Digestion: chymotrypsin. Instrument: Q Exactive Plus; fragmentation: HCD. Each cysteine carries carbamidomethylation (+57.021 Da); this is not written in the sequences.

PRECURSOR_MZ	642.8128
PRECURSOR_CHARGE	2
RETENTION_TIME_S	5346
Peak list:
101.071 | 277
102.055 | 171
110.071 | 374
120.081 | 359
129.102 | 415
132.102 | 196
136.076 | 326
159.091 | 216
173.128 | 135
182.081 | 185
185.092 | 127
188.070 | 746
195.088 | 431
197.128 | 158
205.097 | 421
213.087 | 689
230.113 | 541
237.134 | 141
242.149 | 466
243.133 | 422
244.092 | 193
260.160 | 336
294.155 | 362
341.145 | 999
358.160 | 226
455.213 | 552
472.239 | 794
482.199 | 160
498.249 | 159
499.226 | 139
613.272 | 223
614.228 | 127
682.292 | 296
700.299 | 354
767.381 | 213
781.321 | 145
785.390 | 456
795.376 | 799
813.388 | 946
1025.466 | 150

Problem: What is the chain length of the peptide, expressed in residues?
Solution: Peptide length = 12 residues.

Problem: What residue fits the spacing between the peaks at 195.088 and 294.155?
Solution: The spacing comes out at 99.067. That corresponds to valine (V), residue mass 99.068.

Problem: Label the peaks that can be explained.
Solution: 132.102 (y_1+ +L); 260.160 (y_2+ +Q); 472.239 (y_4+ +PD); 195.088 (b_2+ +GH); 294.155 (b_3+ +V); 498.249 (b_5+ +GF); 613.272 (b_6+ +D); 700.299 (b_7+ +S); 813.388 (b_8+ +L); 1025.466 (b_10+ +PD); 242.149 (y_2-H2O+); 243.133 (y_2-NH3+); 358.160 (y_3-NH3+); 455.213 (y_4-NH3+); 682.292 (b_7-H2O+); 795.376 (b_8-H2O+); 785.390 (a_8+); 185.092 (int. PD-CO); 205.097 (int. GF); 213.087 (int. PD); 237.134 (int. HV); 244.092 (int. DQ); 341.145 (int. PDQ); 101.071 (imm(Q)); 110.071 (imm(H)); 120.081 (imm(F))

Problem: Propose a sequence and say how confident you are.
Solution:
1. GHVGFDSLPDQL (confidence 99%)

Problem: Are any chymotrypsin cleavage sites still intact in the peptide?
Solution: 1, namely after F5.

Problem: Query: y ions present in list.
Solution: y1, y2 and y4.

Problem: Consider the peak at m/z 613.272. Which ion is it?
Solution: m/z 613.272 represents b_6+, namely the first 6 residues (GHVGFD), charge 1+.